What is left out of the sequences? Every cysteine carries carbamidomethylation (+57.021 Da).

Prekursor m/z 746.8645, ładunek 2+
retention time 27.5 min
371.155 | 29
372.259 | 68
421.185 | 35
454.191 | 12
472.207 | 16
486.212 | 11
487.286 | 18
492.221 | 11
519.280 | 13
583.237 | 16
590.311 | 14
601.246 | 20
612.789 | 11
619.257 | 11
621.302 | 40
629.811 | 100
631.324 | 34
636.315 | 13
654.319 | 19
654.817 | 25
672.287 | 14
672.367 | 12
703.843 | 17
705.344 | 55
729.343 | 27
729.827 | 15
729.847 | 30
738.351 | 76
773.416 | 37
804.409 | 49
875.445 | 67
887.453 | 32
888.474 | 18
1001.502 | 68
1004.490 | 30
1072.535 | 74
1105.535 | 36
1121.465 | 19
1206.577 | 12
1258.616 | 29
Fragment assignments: y3 (372.259), y4 (487.286), y6 (672.367), y7 (773.416), y8 (887.453), y9 (1001.502), y10 (1072.535), y11 (1258.616), y11++ (629.811), b3 (421.185), b4 (492.221), b10 (1121.465), y11-NH3++ (621.302), prec-NH3++ (738.351), int(WANN) (486.212)
Candidate peptides: {"SFWANNTNADPKK": "99%"}
Elemental formula: C66H97N19O21 | Mass error: +2.5 ppm | Share of listed intensity explained: 51% | Bonds covered: 8 of 12 | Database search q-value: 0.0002 | Observed mass: 1491.714 Da
Probable second peptide in the scan: GETTTEAVDAATAEK/2 at m/z 747.35, with y5 (519.280), y6 (590.311), b6 (619.257), y7 (705.344), y8 (804.409), y9 (875.445), y10 (1004.490), y11 (1105.535), y12 (1206.577)

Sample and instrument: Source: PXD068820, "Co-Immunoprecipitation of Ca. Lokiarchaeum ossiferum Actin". The material is from Candidatus Lokiarchaeum ossiferum. Experimental condition: material: formaldehyde-crosslinked cell lysate; treatment: IgG beads (control); extract: immunoprecipitation, on-bead digest. The proteins underwent trypsin digestion. The data come from timsTOF HT.